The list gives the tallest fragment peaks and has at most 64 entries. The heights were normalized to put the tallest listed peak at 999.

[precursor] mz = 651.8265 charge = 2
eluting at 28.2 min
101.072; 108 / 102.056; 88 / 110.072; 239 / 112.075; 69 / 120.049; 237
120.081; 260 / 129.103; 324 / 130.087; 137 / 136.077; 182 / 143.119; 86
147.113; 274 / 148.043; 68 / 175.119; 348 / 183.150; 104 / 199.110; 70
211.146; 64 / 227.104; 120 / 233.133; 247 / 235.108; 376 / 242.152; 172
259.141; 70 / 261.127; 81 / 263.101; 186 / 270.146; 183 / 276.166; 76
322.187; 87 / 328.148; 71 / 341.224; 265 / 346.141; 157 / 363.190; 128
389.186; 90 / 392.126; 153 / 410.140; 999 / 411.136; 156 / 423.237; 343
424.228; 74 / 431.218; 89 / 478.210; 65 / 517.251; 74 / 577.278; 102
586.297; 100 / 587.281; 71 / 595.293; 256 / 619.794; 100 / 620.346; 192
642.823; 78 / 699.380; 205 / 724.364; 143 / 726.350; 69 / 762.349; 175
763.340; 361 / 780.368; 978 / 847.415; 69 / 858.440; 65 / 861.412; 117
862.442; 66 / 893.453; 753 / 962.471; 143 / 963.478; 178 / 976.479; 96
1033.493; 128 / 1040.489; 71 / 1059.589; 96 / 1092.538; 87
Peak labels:
ion	m/z
E immonium	102.056
H immonium	110.072
F immonium	120.081
y1-18	129.103
y1-17	130.087
y1	147.113
a3	242.152
b3	270.146
y3	363.190
y4	478.210
y9^2	517.251
y5	577.278
prec-18^2	642.823
y6	724.364
b7	726.350
y7	861.412
y8	962.471
y9	1033.493
Top hit: (fo)-AGIATHFVDSEK [fair]

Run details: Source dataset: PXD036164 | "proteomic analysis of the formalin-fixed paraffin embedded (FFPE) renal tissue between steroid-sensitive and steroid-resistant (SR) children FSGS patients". Taxon: Homo sapiens. Proteins were subjected to digestion with trypsin. Mass spectrometer Q Exactive HF, fragmentation HCD.